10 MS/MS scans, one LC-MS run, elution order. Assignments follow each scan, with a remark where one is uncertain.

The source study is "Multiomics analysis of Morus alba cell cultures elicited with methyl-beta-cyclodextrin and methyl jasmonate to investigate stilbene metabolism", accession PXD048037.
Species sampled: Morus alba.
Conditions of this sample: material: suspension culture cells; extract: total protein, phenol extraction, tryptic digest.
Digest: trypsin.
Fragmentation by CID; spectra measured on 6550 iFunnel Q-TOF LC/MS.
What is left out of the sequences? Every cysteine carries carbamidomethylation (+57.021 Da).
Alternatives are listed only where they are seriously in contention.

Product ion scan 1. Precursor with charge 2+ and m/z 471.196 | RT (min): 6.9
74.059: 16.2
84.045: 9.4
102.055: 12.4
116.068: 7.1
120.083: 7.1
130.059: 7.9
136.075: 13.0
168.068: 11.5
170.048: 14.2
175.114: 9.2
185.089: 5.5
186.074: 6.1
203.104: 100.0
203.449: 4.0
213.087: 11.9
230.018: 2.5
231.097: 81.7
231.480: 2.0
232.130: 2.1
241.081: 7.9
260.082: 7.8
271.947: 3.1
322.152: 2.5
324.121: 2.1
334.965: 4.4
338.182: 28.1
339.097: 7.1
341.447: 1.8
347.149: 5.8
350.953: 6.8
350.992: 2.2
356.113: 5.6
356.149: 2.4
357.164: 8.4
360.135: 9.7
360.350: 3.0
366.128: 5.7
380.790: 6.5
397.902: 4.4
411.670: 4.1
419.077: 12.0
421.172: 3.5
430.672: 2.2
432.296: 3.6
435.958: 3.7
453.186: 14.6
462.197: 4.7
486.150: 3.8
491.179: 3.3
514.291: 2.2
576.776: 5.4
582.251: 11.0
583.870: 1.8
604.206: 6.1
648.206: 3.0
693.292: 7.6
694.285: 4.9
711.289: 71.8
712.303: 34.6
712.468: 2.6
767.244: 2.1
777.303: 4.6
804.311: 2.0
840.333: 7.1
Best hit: SE[Methyl]EEDYR 0.45
Peak labels:
84.045	imm(E-18)
102.055	imm(E)
136.075	imm(Y)
203.104	a(2)
213.087	b(2)-18
231.097	b(2)
338.182	y(2)
347.149	y(5)-18^2
356.149	y(5)^2
360.135	b(3)
462.197	precursor-18^2
582.251	y(4)
604.206	b(5)
693.292	y(5)-18
711.289	y(5)

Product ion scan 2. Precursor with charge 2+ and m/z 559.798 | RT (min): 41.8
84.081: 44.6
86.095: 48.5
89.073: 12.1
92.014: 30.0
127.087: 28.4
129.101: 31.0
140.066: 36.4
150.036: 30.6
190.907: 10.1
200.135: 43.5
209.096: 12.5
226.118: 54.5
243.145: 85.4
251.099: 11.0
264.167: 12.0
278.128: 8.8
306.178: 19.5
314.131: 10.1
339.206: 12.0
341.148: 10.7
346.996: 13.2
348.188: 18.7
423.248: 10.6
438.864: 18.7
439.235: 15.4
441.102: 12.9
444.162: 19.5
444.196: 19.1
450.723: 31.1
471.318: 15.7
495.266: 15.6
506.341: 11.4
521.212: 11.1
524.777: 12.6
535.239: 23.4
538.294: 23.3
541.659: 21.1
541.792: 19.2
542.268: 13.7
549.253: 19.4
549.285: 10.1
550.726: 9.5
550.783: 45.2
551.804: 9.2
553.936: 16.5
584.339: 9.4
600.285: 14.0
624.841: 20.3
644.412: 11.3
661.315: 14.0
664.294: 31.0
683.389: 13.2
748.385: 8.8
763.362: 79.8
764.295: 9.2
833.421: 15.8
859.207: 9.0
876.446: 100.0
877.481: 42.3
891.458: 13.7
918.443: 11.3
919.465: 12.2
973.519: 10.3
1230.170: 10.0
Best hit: unassigned

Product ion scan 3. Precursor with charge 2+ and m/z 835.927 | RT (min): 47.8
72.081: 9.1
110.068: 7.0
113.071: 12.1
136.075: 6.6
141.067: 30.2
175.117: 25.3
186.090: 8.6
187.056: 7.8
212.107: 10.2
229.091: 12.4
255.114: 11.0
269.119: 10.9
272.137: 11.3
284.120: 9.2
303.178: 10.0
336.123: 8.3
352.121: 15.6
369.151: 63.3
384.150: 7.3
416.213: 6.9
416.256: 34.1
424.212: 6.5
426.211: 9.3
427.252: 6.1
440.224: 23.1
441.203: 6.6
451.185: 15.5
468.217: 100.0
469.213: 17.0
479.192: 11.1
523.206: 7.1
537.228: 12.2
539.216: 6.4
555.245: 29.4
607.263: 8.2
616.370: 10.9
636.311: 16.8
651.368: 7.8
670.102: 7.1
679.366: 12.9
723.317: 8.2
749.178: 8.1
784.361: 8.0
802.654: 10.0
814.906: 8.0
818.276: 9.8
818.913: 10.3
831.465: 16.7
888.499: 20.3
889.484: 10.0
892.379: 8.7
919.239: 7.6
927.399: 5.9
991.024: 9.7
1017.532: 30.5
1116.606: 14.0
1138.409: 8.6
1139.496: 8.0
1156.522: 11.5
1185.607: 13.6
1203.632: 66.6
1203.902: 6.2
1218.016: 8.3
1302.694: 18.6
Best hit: unidentified

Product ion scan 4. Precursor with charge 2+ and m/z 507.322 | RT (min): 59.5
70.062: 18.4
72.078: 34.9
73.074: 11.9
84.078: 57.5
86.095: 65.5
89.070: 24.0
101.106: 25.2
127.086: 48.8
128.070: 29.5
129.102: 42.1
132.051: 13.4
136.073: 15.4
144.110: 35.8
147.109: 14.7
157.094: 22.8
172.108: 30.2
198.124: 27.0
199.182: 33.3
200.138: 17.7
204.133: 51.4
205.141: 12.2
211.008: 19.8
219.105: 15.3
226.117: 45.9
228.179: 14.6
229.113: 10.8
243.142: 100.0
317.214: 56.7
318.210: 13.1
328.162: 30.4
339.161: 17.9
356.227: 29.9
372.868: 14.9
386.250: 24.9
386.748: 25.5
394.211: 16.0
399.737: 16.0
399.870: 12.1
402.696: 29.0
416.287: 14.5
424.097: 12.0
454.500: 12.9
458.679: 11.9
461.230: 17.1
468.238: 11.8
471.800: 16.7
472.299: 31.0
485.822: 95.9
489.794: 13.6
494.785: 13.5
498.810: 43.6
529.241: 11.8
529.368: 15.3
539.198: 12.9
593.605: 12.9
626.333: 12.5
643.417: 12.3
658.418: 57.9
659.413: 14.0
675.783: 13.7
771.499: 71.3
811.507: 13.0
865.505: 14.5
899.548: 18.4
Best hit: AK[Carbamyl]IEIVLGK 0.90
Explained intensity: 44%
Peak labels:
72.078	imm(V)
86.095	imm(L/I)
101.106	imm(K)
129.102	y(1)-18
147.109	y(1)
200.138	y(4)-17^2
204.133	y(2)
226.117	b(2)-17
243.142	b(2)
317.214	y(3)
356.227	b(3)
386.250	y(7)^2
416.287	y(4)
468.238	b(4)-17
471.800	y(8)^2
498.810	precursor-17^2
529.368	y(5)
658.418	y(6)
771.499	y(7)

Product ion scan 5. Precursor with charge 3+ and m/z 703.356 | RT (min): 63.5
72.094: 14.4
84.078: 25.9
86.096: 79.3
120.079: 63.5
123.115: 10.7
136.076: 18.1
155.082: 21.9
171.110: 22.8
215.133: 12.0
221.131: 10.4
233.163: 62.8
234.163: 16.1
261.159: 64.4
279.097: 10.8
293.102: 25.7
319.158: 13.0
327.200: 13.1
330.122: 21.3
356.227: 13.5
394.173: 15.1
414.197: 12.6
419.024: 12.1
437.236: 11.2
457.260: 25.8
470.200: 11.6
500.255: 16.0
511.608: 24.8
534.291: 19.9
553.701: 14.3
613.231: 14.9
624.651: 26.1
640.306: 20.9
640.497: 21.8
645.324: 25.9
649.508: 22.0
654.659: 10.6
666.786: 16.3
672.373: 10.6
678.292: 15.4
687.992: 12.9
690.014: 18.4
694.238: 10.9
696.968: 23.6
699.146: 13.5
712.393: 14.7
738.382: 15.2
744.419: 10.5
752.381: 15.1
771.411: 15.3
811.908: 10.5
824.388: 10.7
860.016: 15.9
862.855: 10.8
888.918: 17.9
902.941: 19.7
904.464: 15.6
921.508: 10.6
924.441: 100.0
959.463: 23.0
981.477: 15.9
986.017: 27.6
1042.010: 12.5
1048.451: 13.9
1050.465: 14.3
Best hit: unidentified

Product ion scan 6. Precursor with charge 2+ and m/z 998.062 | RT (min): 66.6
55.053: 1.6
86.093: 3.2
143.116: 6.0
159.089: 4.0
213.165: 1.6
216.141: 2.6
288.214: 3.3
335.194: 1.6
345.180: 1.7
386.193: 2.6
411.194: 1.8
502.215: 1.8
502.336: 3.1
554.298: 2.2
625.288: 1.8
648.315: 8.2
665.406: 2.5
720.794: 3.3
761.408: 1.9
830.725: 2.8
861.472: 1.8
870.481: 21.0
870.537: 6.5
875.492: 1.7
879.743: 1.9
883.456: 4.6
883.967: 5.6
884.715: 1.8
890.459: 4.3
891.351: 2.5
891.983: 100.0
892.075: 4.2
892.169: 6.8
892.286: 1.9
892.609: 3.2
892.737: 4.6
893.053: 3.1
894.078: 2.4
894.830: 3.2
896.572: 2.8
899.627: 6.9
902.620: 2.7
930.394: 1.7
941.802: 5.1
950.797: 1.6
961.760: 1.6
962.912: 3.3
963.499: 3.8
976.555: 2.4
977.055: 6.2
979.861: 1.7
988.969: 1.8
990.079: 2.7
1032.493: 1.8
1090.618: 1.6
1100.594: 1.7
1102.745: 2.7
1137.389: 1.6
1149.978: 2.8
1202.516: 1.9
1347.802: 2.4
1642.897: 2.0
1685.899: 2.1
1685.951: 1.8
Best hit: IVPPSK[Carbamyl]TNAGILLPESSTK 0.40
Peak labels:
335.194	y(3)
502.215	internal PESST
554.298	internal PPSK[Carbamyl]T
648.315	y(6)
665.406	b(6)
761.408	y(7)
883.456	y(17)-17^2
891.983	y(17)^2
1347.802	b(13)
1642.897	b(16)-18
1685.899	y(16)

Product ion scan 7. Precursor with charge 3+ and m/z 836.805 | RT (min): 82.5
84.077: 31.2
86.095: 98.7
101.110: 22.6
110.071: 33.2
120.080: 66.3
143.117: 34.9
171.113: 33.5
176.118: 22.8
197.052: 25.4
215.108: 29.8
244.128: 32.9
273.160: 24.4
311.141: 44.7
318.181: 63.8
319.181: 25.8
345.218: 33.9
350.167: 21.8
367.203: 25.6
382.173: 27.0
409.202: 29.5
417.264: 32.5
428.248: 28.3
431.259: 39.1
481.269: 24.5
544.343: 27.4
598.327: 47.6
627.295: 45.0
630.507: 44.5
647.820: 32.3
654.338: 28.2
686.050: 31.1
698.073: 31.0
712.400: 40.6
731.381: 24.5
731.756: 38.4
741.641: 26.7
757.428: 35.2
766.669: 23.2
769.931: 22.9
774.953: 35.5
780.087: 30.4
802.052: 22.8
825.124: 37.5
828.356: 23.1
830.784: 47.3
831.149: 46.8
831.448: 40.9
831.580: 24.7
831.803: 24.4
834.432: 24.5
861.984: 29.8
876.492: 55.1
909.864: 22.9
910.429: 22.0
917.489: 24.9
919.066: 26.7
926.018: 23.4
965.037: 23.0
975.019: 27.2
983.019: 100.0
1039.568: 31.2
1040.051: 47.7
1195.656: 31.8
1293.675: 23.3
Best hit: not identified

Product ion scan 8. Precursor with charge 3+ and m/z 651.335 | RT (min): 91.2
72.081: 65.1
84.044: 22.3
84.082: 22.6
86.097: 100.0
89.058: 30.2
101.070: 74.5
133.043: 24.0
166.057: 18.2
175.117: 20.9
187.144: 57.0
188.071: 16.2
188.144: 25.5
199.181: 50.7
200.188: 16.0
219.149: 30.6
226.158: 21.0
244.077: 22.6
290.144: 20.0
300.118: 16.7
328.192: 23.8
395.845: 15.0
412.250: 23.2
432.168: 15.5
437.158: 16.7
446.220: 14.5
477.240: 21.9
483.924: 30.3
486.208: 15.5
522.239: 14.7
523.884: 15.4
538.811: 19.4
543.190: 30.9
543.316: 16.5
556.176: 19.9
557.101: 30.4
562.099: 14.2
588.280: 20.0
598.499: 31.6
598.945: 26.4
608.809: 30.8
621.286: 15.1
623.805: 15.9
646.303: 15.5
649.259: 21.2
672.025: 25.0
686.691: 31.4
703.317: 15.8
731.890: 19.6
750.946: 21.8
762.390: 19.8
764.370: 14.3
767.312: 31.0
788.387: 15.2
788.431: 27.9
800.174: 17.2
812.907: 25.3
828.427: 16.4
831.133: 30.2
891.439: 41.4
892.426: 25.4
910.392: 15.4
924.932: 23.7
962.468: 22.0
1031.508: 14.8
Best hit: TLYNELEVVEGMK[Carbamyl]LDR 0.40
Peak labels:
72.081	imm(V)
84.044	imm(E-18)
86.097	imm(L/I)
175.117	y(1)
187.144	a(2)
290.144	y(2)
446.220	y(7)^2
621.286	b(5)
762.390	y(6)
891.439	y(7)

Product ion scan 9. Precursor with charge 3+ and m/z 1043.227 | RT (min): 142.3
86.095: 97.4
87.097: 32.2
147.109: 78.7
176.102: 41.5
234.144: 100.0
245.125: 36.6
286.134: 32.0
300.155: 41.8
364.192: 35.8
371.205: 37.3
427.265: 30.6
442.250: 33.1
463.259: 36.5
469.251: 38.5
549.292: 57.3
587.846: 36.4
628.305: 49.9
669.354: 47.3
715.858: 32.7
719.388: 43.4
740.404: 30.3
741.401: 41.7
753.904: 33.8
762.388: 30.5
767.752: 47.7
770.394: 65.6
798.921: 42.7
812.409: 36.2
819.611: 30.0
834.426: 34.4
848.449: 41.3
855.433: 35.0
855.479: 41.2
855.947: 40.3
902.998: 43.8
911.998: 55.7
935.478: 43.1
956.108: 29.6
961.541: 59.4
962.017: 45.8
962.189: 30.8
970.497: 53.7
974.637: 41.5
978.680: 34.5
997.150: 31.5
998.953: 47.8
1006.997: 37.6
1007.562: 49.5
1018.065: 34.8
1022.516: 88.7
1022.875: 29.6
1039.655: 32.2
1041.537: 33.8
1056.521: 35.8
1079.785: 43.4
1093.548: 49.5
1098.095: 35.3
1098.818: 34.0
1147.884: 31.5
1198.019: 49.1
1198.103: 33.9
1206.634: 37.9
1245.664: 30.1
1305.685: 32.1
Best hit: GLGEAVAAAAK[Carbamyl]AAQSAEVAIVLASSEGLSVESK 0.35
Peak labels:
86.095	imm(L/I)
234.144	y(2)
300.155	internal LGE
549.292	y(5)
669.354	b(8)
719.388	y(7)
740.404	b(9)
770.394	b(17)^2
848.449	y(8)
855.433	b(19)^2
902.998	b(20)-18^2
911.998	b(20)^2
935.478	y(9)
961.541	b(21)^2
1018.065	b(22)^2
1022.516	y(10)
1093.548	y(11)
1206.634	y(12)
1305.685	y(13)

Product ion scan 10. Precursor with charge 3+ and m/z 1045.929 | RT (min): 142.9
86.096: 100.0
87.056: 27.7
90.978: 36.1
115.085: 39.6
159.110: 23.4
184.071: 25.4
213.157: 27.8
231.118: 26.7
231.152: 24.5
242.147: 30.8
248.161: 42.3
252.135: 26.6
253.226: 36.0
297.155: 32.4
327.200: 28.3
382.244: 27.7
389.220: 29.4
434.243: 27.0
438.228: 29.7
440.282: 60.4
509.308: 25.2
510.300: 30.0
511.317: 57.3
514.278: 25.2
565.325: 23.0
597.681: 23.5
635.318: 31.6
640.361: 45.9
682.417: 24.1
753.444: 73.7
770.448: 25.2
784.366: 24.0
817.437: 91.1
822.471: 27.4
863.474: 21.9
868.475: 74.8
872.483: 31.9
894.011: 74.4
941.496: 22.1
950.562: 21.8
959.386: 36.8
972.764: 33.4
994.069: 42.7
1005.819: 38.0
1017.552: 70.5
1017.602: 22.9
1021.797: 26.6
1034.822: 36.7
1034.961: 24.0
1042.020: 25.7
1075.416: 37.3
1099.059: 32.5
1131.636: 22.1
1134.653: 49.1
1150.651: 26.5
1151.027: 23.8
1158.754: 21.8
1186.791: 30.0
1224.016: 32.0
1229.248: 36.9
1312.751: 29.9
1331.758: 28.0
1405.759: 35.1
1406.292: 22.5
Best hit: LVNLAEIDPLASLPK[Carbamyl]LQFLSLLDNNITK 0.90
Explained intensity: 48%; From protein: U2 small nuclear ribonucleoprotein A (L484_004697, W9S9M5)
Peak labels:
86.096	imm(L/I)
87.056	imm(N)
213.157	b(2)
242.147	internal LQ
248.161	y(2)
327.200	b(3)
382.244	internal LPK[Carbamyl]
440.282	b(4)
510.300	internal PK[Carbamyl]LQ
511.317	b(5)
640.361	b(6)
753.444	b(7)
770.448	internal PK[Carbamyl]LQFL
817.437	y(7)
868.475	b(8)
894.011	y(15)^2
950.562	y(16)^2
994.069	y(17)^2
1017.552	y(9)
1131.636	b(11)-18
1134.653	y(20)^2
1331.758	b(13)-18
1405.759	y(12)